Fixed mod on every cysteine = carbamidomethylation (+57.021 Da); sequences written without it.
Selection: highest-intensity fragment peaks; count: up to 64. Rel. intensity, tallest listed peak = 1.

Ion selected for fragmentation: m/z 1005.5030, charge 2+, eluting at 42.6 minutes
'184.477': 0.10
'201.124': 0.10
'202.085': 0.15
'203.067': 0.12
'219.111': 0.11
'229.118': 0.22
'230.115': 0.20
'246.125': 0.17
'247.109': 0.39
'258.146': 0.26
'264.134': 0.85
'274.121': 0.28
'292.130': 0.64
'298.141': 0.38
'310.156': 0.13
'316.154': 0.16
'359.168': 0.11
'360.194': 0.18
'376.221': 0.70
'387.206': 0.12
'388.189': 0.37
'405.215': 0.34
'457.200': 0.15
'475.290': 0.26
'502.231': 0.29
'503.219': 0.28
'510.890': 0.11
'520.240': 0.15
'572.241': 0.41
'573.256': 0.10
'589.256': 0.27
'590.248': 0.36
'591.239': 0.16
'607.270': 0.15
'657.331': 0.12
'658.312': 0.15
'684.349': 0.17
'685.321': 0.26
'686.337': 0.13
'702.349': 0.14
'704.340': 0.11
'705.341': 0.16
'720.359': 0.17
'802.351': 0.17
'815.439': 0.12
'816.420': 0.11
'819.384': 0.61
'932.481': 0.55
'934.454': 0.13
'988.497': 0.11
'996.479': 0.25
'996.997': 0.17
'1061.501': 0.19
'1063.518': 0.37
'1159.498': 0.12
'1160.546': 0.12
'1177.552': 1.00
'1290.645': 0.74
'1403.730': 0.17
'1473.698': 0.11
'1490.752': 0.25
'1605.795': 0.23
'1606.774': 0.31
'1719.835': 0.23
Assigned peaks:
201.124  internal-SL
203.067  internal-DS
229.118  internal-LD
230.115  internal-TQ
258.146  y2-NH3
264.134  a2
274.121  b2-H2O
292.130  b2
298.141  internal-LDS-H2O
316.154  internal-LDS
376.221  y3
387.206  b3-H2O
388.189  b3-NH3
405.215  b3
475.290  y4
502.231  b4-H2O
503.219  b4-NH3
520.240  b4
589.256  b5-H2O
590.248  b5-NH3
607.270  b5
702.349  b6-H2O
705.341  y6
720.359  b6
802.351  y7-NH3
815.439  b7-H2O
816.420  b7-NH3
819.384  y7
932.481  y8
996.479  precursor-H2O²⁺
996.997  precursor-NH3²⁺
1061.501  b9-NH3
1063.518  y9
1160.546  y10-NH3
1177.552  y10
1290.645  y11
1403.730  y12
1490.752  y13
1605.795  y14
Proposed sequence: QYLDSLINMINDDVTQK (firm)
Modifications: none; Chemical formula: C86H140N22O31S; Monoisotopic mass: 2008.9776 Da; Precursor error: +6.9 ppm; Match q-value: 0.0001; Observed mass: 2008.991 Da; Order taken from the database: Q1-Y2, T15-K17

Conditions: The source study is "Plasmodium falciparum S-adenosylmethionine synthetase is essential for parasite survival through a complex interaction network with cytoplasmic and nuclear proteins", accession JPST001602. The digestion used trypsin. Fragment ions were generated by HCD.